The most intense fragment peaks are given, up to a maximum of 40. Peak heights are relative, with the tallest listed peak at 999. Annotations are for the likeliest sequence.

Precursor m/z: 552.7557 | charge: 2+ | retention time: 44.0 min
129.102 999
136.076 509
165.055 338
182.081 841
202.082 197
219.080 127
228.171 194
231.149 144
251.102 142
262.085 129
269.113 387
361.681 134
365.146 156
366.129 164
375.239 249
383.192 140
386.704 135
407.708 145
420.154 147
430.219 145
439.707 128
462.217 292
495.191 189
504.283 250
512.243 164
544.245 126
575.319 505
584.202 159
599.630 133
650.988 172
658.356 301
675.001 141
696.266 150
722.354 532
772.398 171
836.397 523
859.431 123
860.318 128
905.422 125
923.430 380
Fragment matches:
  182.081 y1
  269.113 y2
  228.171 b2
  375.239 b3
  504.283 b4
  575.319 b5
  722.354 b6
  361.681 b6^2+
  836.397 b7
  923.430 b8
  462.217 b8^2+
  251.102 y2-18
  365.146 y3-18
  366.129 y3-17
  584.202 y5-17
  860.318 y7-17
  658.356 b6-64
  772.398 b7-64
  859.431 b8-64
  905.422 b8-18
  544.245 parent-17^2+
  202.082 int(NS)
  219.080 int(AM(+15.99))
  262.085 int(M(+15.99)N)
  420.154 int(AM(+15.99)NS)
  495.191 int(FEAM(+15.99))
  136.076 Imm-Y
Leading candidate: KVFEAM(+15.99)NSY
Est. probability: 99%
Calculated monoisotopic mass: 1103.4957 Da | Cleavages seen: 7 of 8 | Precursor neutral mass: 1103.497 Da | Order not fixed by the main ion series: K1-V2

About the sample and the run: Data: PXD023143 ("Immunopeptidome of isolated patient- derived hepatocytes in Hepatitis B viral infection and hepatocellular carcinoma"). Source species: Homo sapiens. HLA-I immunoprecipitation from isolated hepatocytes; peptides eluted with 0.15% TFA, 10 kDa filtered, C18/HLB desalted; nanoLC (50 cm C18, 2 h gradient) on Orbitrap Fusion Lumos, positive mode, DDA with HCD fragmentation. Recorded for this sample: extract: HLA-I bound peptides (immunoprecipitation). No protease step here; the peptides were measured undigested. Fragmentation: HCD; instrument: Orbitrap Fusion Lumos.